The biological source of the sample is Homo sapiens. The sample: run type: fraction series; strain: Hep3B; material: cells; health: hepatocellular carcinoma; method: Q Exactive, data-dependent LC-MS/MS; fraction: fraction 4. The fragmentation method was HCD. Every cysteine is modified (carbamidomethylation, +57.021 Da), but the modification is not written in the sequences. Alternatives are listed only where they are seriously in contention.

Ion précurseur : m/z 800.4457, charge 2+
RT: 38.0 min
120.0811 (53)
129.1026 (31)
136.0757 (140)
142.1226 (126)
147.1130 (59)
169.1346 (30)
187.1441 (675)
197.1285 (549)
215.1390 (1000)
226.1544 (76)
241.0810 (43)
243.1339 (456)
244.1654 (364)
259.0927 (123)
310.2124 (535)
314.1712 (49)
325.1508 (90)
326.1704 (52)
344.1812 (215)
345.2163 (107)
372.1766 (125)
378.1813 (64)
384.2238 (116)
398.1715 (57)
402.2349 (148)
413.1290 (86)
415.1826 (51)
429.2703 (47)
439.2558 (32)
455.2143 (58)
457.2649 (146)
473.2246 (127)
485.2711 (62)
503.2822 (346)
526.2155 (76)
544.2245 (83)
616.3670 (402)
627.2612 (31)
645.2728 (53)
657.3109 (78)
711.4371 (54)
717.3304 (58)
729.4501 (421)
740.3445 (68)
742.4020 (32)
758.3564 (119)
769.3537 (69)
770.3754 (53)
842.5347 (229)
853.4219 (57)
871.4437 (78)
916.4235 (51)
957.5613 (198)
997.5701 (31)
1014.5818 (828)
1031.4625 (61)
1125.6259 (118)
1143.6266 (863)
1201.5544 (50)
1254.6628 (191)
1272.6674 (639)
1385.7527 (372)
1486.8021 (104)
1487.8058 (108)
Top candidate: ITLEEGDIILTGTPK
Confidence: confident
Modified residues: none | Molecular formula: C71H122N16O25 | Calculated monoisotopic mass: 1598.8767 Da | Mass error: +0.1 ppm | Bonds covered: 14 of 14 | Protein: Oxaloacetate tautomerase FAHD1, mitochondrial (FAHD1, Q6P587) | Location: 177-191 | Organism: Homo sapiens | Order not shown by the fragments: none
Peaks accounted for: 147.1130 [y(1)]; 244.1654 [y(2)]; 345.2163 [y(3)]; 402.2349 [y(4)]; 503.2822 [y(5)]; 616.3670 [y(6)]; 729.4501 [y(7)]; 842.5347 [y(8)]; 957.5613 [y(9)]; 1014.5818 [y(10)]; 1143.6266 [y(11)]; 1272.6674 [y(12)]; 1385.7527 [y(13)]; 1486.8021 [y(14)]; 215.1390 [b(2)]; 457.2649 [b(4)]; 758.3564 [b(7)]; 871.4437 [b(8)]; 129.1026 [y(1)-H2O]; 226.1544 [y(2)-H2O]; 384.2238 [y(4)-H2O]; 485.2711 [y(5)-H2O]; 711.4371 [y(7)-H2O]; 1254.6628 [y(12)-H2O]; 197.1285 [b(2)-H2O]; 310.2124 [b(3)-H2O]; 439.2558 [b(4)-H2O]; 740.3445 [b(7)-H2O]; 853.4219 [b(8)-H2O]; 187.1441 [a(2)]; 429.2703 [a(4)]; 241.0810 [int EE-H2O]; 243.1339 [int LE]; 259.0927 [int EE]; 326.1704 [int TLE-H2O]; 344.1812 [int TLE]; 372.1766 [int LEE]; 415.1826 [int EGDI]; 473.2246 [int TLEE]; 1487.8058 [y(14)+i]